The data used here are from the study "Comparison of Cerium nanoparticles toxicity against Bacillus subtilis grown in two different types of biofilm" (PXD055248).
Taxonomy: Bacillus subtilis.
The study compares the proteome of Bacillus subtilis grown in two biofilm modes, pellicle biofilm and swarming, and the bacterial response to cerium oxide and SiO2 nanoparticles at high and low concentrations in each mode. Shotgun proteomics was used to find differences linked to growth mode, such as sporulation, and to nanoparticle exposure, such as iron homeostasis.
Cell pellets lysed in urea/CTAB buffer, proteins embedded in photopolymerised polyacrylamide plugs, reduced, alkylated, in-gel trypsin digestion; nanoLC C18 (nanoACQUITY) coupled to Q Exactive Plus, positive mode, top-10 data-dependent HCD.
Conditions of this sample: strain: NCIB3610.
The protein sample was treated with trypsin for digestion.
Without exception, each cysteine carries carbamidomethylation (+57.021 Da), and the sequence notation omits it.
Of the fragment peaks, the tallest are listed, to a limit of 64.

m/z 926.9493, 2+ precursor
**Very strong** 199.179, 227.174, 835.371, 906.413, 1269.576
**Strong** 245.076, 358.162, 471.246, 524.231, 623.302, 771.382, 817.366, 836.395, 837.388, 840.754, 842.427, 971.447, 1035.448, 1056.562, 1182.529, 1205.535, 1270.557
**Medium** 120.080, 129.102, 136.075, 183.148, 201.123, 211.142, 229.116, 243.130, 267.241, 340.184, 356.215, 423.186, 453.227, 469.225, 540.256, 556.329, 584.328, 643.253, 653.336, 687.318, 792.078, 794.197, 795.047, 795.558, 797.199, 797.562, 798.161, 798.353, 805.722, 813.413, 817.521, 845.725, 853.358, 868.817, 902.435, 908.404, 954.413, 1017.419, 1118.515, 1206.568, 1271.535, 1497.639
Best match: LLEDLSFEAPDVTM[Oxidation]EK (confident)
Precursor mass error: +1.5 ppm
Matched intensity: 60%
Backbone bonds with an ion: 11 of 15
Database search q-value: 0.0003
Protein match: ATP-dependent protease ATPase subunit ClpY (clpY, P39778)
Location: 426-441
Measured neutral mass: 1851.884 Da
Residues whose order the peaks leave open: P10-D11, M14-K16
Peaks accounted for: y3 (423.186) | y4 (524.231) | y5 (623.302) | y7 (835.371) | y8 (906.413) | y9 (1035.448) | y10 (1182.529) | y11 (1269.576) | y13 (1497.639) | b2 (227.174) | b3 (356.215) | b4 (471.246) | b5 (584.328) | y1-18 (129.102) | y7-64 (771.382) | y7-18 (817.366) | b4-18 (453.227) | b6-18 (653.336) | a2 (199.179) | a5 (556.329) | internal LS (201.123) | internal DL (229.116) | internal LE (243.130) | internal ED (245.076) | Imm-F (120.080)